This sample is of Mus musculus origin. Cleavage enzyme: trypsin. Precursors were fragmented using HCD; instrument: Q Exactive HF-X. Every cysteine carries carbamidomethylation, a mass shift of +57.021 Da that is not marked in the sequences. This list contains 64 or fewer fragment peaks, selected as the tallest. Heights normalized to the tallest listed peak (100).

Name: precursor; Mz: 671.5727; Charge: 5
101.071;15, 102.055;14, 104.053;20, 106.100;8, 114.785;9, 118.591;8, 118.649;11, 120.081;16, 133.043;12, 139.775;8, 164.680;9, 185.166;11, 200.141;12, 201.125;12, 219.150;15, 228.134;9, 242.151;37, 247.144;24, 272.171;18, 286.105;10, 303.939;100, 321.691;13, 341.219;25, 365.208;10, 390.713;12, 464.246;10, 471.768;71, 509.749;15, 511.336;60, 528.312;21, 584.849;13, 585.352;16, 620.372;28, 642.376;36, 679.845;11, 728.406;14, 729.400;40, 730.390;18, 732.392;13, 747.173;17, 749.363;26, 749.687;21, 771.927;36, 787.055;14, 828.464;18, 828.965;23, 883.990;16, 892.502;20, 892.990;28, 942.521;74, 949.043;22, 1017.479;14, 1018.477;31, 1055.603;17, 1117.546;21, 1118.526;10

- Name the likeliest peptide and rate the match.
  1. RALAVMSCEVLQVLQLSDTAIIPISHHVPR (99%)

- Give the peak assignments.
  272.171 y2, 732.392 y6, 942.521 y8, 471.768 y8++, 1055.603 y9, 528.312 y9++, 584.849 y10++, 620.372 y11++, 728.406 y13++, 771.927 y14++, 828.464 y15++, 892.502 y16++, 949.043 y17++, 511.336 b5, 642.376 b6, 321.691 b6++, 729.400 b7, 365.208 b7++, 1018.477 b9, 509.749 b9++, 1117.546 b10, 679.845 b12++, 883.990 y16-NH3++, 200.141 QV-CO internal, 201.125 LS internal, 228.134 QV internal, 242.151 LQ internal, 341.219 VLQ internal, 101.071 imm(Q), 102.055 imm(E), 104.053 imm(M), 133.043 imm(C(cam)), 585.352 y10++ isotope, 828.965 y15++ isotope

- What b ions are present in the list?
  b5, b6, b7, b9, b10 and b12.

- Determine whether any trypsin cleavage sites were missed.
  No cut occurred after R1, so the count is 1.

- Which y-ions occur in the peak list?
  y2, y6, y8, y9, y10, y11, y13, y14, y15, y16 and y17.